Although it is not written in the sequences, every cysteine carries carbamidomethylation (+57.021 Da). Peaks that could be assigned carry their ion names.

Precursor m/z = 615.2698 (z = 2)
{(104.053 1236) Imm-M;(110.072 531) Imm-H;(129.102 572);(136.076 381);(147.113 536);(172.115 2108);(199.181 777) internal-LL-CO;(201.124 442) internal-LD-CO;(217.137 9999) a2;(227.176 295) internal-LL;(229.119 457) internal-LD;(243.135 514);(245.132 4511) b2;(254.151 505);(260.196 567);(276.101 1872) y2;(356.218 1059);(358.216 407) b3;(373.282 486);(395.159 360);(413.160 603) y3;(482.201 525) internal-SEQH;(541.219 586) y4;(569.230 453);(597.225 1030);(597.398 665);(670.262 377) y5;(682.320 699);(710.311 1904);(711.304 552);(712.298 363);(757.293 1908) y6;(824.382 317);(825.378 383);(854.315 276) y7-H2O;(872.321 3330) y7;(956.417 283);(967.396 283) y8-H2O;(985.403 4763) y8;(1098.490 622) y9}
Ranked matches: {"MLLDSEQHPC": "99%"}
PTMs: only the fixed ones | Molecular formula: C50H80N14O18S2 | Precursor error: +2.8 ppm | Explained intensity: 71% | Protein: Pyrroline-5-carboxylate reductase 2 (PYCR2, Q96C36) | Position in protein: 216-225 | Taxon: Homo sapiens | Residues the ladder does not order: P9-C10

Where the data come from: The material is from Homo sapiens. Fragment ions were generated by HCD.